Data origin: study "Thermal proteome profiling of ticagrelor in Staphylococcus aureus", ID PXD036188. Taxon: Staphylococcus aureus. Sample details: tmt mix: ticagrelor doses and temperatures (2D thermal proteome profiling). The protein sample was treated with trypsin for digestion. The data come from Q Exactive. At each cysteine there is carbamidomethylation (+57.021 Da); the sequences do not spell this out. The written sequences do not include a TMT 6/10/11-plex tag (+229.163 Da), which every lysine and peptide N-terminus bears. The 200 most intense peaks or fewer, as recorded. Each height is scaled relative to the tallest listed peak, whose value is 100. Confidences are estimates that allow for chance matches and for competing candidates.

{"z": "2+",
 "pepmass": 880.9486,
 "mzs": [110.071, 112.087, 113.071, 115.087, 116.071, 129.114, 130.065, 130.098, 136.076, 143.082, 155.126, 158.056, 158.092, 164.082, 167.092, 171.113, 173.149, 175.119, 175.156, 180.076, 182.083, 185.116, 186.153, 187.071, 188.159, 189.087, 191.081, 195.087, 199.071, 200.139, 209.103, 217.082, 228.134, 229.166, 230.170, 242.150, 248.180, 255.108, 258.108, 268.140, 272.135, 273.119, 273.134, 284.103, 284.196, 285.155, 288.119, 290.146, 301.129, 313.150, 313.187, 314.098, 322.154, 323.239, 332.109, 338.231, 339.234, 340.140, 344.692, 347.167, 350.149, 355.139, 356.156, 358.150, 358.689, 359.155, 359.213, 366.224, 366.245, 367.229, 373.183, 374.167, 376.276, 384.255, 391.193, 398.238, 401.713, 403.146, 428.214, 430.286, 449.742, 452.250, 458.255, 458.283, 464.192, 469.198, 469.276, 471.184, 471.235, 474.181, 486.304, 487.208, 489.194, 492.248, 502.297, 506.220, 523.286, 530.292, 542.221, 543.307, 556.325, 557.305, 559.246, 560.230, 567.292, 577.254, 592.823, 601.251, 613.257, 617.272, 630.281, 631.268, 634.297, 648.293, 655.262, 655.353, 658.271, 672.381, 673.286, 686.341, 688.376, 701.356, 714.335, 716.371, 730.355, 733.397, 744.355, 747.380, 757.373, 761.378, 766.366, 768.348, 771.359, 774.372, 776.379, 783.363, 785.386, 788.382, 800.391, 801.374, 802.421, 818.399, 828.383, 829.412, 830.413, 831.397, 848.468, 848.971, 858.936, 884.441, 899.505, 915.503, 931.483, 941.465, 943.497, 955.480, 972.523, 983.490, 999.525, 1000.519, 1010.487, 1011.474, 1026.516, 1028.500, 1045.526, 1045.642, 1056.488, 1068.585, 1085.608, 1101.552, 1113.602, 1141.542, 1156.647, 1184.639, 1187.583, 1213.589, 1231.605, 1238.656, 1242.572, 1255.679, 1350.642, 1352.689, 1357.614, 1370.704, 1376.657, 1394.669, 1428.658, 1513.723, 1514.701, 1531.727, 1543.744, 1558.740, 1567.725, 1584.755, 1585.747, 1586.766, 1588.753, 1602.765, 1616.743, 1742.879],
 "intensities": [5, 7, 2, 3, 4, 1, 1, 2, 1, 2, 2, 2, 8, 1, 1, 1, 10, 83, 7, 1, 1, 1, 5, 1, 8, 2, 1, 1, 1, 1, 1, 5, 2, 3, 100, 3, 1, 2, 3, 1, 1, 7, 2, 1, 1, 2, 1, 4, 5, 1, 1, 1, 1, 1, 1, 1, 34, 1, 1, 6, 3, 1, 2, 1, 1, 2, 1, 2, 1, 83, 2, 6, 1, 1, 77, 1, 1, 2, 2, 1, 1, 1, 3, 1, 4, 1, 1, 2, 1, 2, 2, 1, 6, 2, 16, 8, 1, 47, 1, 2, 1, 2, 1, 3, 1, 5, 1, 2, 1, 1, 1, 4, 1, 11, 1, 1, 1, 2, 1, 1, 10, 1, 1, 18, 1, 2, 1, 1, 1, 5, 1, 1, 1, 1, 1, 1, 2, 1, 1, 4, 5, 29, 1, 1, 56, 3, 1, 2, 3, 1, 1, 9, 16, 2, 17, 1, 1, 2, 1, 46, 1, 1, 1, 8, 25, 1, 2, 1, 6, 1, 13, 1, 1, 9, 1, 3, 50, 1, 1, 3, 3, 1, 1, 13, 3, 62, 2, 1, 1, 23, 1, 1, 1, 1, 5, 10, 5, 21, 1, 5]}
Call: HYWNIGIAADTDR, very strong
Modified residues: only the fixed ones | Molecular formula: C76[13C]4H118N21[15N]O23 | Monoisotopic mass: 1759.8845 Da | Mass error: -1.0 ppm | Intensity explained: 82% | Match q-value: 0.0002 | Source protein: Dihydrolipoyllysine-residue acetyltransferase component of pyruvate dehydrogenase complex (pdhC, Q59821) | Location: 290-302 | Organism: Staphylococcus aureus | Measured neutral mass: 1759.883 Da
Assigned peaks:
110.071	Imm-H
112.087	Imm-R-NH3
115.087	int AA-CO
129.114	Imm-R
136.076	Imm-Y
143.082	int AA
158.092	y1-NH3
171.113	int IG
175.119	y1
187.071	int AD
189.087	int DT-CO
199.071	int DT-H2O
200.139	int NI-CO
217.082	int DT
228.134	int NI
230.170	cleaved tag
242.150	int GIA
258.108	int AAD
272.135	y2-H2O
273.119	y2-NH3
273.134	int WN-CO
284.196	int IGI
285.155	int NIG
288.119	int ADT
290.146	y2
301.129	int WN
313.187	int GIAA
314.098	int DTD-H2O
322.154	int YW-CO
332.109	int DTD
339.234	a1
350.149	int YW
359.155	int AADT
367.229	b1
373.183	y3-H2O
374.167	y3-NH3
391.193	y3
398.238	int NIGI
403.146	int ADTD
464.192	int YWN
471.235	int WNIG
489.194	y4-NH3
492.248	b6-NH3^2
502.297	a2
506.220	y4
530.292	b2
557.305	b7^2
559.246	y5-H2O
560.230	y5-NH3
577.254	y5
592.823	b8^2
630.281	y6-H2O
631.268	y6-NH3
648.293	y6
688.376	a3
716.371	b3
744.355	y7-NH3
761.378	y7
785.386	b12-NH3^2
800.391	y8-H2O
801.374	y8-NH3
802.421	a4
818.399	y8
830.413	b4
915.503	a5
931.483	y9
943.497	b5
972.523	a6
983.490	b6-NH3
1000.519	b6
1028.500	y10-NH3
1045.526	y10
1085.608	a7
1113.602	b7
1156.647	a8
1184.639	b8
1213.589	y11-H2O
1231.605	y11
1238.656	b9-NH3
1255.679	b9
1352.689	b10-H2O
1370.704	b10
1376.657	y12-H2O
1394.669	y12
1586.766	b12